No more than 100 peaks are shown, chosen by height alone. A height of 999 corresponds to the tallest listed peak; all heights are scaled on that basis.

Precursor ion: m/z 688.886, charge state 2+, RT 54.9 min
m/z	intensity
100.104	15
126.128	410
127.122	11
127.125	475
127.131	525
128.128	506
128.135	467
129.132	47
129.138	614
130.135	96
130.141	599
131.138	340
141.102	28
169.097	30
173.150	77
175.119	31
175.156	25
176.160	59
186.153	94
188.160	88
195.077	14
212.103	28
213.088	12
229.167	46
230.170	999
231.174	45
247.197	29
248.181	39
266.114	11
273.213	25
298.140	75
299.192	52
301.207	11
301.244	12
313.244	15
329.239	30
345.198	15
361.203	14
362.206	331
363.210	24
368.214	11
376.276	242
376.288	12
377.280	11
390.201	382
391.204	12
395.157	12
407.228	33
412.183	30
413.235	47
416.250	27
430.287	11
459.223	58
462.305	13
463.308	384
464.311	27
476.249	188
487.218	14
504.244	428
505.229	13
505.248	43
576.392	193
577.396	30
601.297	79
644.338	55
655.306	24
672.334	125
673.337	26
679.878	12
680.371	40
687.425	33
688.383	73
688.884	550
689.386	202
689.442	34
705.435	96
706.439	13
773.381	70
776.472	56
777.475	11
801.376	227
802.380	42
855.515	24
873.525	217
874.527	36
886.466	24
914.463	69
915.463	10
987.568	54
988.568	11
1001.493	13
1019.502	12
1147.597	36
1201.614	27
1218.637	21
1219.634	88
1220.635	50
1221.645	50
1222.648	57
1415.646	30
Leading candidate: (tmt)-C(cam)NPAEISK(tmt)
Conf.: very strong, 99%
Not ruled out: none in contention
Modified residues: a TMT 6/10/11-plex tag on the N-terminus, carbamidomethylation on C1 and a TMT 6/10/11-plex tag on K8 | Calculated monoisotopic mass: 1375.7535 Da | Share of listed intensity explained: 87% | Bond coverage: 7 of 7 | Observed mass: 1375.757 Da
Marked peaks:
- 376.276: y1
- 463.308: y2
- 576.392: y3
- 705.435: y4
- 776.472: y5
- 873.525: y6
- 987.568: y7
- 390.201: b1
- 504.244: b2
- 601.297: b3
- 672.334: b4
- 801.376: b5
- 914.463: b6
- 1001.493: b7
- 687.425: y4-H2O
- 855.515: y6-H2O
- 487.218: b2-NH3
- 655.306: b4-NH3
- 362.206: a1
- 476.249: a2
- 644.338: a4
- 773.381: a5
- 886.466: a6
- 679.878: precursor-H2O++
- 680.371: precursor-NH3++
- 688.884: precursor++
- 141.102: int PA-CO
- 169.097: int PA
- 212.103: int NP
- 298.140: int PAE
- 412.183: int NPAE
- 230.170: cleaved tag
- 126.128: reporter ion
- 127.122: reporter ion
- 127.125: reporter ion
- 127.131: reporter ion
- 128.128: reporter ion
- 128.135: reporter ion
- 129.132: reporter ion
- 129.138: reporter ion
- 130.135: reporter ion
- 130.141: reporter ion
- 131.138: reporter ion
- 231.174: cleaved tag iso1
- 363.210: a1 iso1
- 377.280: y1 iso1
- 391.204: b1 iso1
- 464.311: y2 iso1
- 505.248: b2 iso1
- 577.396: y3 iso1
- 673.337: b4 iso1
- 689.386: precursor++ iso1
- 706.439: y4 iso1
- 777.475: y5 iso1
- 802.380: b5 iso1
- 874.527: y6 iso1
- 915.463: b6 iso1
- 988.568: y7 iso1

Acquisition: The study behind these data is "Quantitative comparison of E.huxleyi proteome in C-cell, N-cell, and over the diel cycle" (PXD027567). This sample is of Emiliania huxleyi origin. Proteolysis was carried out with trypsin. Spectra were recorded on Q Exactive HF using HCD fragmentation.